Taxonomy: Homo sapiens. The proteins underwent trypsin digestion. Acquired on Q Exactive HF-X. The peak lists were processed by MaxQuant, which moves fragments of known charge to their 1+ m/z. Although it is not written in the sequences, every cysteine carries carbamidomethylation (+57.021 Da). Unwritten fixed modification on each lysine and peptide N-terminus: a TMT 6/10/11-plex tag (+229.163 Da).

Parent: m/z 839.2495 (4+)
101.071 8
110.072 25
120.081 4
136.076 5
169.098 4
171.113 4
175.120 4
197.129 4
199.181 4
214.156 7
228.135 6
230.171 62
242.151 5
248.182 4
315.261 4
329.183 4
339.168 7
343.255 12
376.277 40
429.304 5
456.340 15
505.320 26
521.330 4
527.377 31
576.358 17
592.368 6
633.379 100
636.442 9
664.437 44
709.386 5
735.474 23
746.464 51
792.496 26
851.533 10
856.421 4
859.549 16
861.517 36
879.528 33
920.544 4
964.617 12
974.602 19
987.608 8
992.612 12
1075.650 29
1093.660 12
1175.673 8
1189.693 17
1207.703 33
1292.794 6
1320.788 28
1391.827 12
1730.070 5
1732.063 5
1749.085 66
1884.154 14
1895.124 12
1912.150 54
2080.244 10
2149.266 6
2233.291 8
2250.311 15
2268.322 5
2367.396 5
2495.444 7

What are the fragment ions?
376.277 -> y(1)+ +K | 505.320 -> y(2)+ +E | 576.358 -> y(3)+ +A | 633.379 -> y(4)+ +G | 746.464 -> y(5)+ +L | 859.549 -> y(6)+ +I | 987.608 -> y(7)+ +Q | 343.255 -> b(1)+ +L | 456.340 -> b(2)+ +I | 527.377 -> b(3)+ +A | 664.437 -> b(4)+ +H | 735.474 -> b(5)+ +A | 792.496 -> b(6)+ +G | 879.528 -> b(7)+ +S | 992.612 -> b(8)+ +L | 1093.660 -> b(9)+ +T | 1207.703 -> b(10)+ +N | 1320.788 -> b(11)+ +L | 1391.827 -> b(12)+ +A | 1749.085 -> b(13)+ +K | 1912.150 -> b(14)+ +Y | 2080.244 -> b(16)+ +PA | 2268.322 -> b(18)+ +ST | 2367.396 -> b(19)+ +V | 2495.444 -> b(20)+ +Q | 861.517 -> b(7)-H2O+ | 974.602 -> b(8)-H2O+ | 1075.650 -> b(9)-H2O+ | 1189.693 -> b(10)-H2O+ | 1732.063 -> b(13)-NH3+ | 1895.124 -> b(14)-NH3+ | 2149.266 -> b(17)-H2O+ | 2250.311 -> b(18)-H2O+ | 315.261 -> a(1)+ | 636.442 -> a(4)+ | 851.533 -> a(7)+ | 964.617 -> a(8)+ | 1292.794 -> a(11)+ | 1884.154 -> a(14)+ | 169.098 -> internal PA | 171.113 -> internal LG | 214.156 -> internal QI-CO | 228.135 -> internal NL | 242.151 -> internal QI | 329.183 -> internal LTN | 429.304 -> internal AK | 521.330 -> internal KY | 592.368 -> internal AKY | 101.071 -> immonium Q | 110.072 -> immonium H | 136.076 -> immonium Y | 230.171 -> cleaved tag

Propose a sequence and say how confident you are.
LIAHAGSLTNLAKYPASTVQILGAEK
Estimated confidence: confident, 99%